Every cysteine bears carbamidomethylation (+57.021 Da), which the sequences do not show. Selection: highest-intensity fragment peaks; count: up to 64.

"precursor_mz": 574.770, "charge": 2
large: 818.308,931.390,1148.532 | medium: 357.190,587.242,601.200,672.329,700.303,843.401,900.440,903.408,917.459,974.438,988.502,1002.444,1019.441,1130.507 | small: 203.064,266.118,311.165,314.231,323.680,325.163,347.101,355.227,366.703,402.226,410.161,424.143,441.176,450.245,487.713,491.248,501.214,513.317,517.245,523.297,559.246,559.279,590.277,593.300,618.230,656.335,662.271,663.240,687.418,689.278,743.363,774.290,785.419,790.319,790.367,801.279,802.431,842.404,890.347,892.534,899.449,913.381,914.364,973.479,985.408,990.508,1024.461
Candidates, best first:
#1 CADDRAELAK [99%]
PTMs: only the fixed ones; Chemical formula: C45H77N15O18S; Intensity explained: 57%; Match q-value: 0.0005; Protein's organism: Mus musculus; Neutral mass: 1147.525 Da; Termini: one end was not made by the enzyme; Order not shown by the fragments: none
Fragment assignments: 687.42 (y6); 802.43 (y7); 917.46 (y8); 988.50 (y9); 347.10 (b3); 618.23 (b5); 689.28 (b6); 818.31 (b7); 931.39 (b8); 1002.44 (b9); 785.42 (y7-NH3); 899.45 (y8-H2O); 900.44 (y8-NH3); 601.20 (b5-NH3); 801.28 (b7-NH3); 913.38 (b8-H2O); 914.36 (b8-NH3); 985.41 (b9-NH3); 790.32 (a7); 974.44 (a9); 1148.53 (prec)

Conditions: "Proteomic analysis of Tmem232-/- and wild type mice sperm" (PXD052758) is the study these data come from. Organism of origin: Mus musculus. Recorded for this sample: material: sperm from caudal epididymis; time: 8 weeks old; multiplexed genotypes: Tmem232 knockout and wild type. The protease here was trypsin. The instrument used was timsTOF Pro. Fragment m/z values are singly charged equivalents where a charge could be assigned, and as recorded otherwise.